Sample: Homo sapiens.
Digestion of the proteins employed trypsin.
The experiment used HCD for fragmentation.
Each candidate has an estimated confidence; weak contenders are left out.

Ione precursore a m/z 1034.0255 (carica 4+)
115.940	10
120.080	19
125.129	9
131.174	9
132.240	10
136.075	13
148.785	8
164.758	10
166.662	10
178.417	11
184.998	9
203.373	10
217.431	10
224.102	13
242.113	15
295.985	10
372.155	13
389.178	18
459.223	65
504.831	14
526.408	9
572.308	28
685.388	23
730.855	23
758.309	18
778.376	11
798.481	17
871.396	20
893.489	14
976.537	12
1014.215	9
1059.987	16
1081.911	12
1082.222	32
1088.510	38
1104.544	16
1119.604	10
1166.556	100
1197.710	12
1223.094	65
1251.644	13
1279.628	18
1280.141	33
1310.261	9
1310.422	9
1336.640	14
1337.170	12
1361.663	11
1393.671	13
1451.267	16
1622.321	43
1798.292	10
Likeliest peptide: (carb)-QAFQGDSIPVFDLLILGVGPDGHTC(cam)SLFPDHPLLQER at M+1 - tentative, 60%; none of these - tentative, 40%
Assignments:
120.080 immonium F
459.223 int(PVFD)
572.308 int(PVFDL)
685.388 int(PVFDLL)
1059.987 y18 2+
1088.510 y19 2+
1166.556 y21 2+
1223.094 y22 2+
1251.644 y10
1279.628 y23 2+
1280.141 y23 2+ 13C